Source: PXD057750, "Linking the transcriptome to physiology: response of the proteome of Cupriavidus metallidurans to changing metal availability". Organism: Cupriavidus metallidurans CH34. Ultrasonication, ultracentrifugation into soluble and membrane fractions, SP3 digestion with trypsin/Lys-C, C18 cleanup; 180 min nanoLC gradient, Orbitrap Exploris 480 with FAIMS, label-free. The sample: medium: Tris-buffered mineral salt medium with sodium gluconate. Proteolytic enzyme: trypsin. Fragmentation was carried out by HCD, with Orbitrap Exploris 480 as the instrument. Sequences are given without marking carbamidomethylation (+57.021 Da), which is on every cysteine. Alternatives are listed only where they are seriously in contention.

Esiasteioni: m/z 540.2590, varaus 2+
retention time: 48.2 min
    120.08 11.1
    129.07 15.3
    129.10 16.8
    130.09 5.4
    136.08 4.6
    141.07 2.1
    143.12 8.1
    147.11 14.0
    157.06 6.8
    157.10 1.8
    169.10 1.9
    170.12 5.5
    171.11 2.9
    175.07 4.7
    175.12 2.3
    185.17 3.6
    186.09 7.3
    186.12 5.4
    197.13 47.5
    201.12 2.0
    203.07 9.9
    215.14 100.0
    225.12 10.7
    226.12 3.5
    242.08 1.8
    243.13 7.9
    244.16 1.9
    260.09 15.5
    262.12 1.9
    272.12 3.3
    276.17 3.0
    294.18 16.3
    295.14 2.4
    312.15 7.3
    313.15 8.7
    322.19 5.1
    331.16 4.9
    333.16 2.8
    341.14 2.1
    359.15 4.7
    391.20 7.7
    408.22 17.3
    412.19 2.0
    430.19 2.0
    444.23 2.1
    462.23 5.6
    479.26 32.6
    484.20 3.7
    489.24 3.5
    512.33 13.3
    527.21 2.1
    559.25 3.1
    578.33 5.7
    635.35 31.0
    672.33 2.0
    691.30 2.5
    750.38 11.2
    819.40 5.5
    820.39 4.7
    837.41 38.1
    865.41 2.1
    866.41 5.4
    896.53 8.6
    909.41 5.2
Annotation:
y1 +R 175.12
y2 +F 322.19
y8 909.41
b2 +GL 171.11
b5 +GSD 430.19
b5-H2O 412.19
b6-NH3 527.21
a2 143.12
imm(F) 120.08
Possible peptides:
1. GLGSDNVDFR, 90%
Modified residues: none
Monoisotopic mass: 1078.5043 Da
Mass error: -0.8 ppm
Bonds covered: 4 of 9
Protein: NADH-quinone oxidoreductase (nuoG, Q1LPV7)
Position in protein: 335-344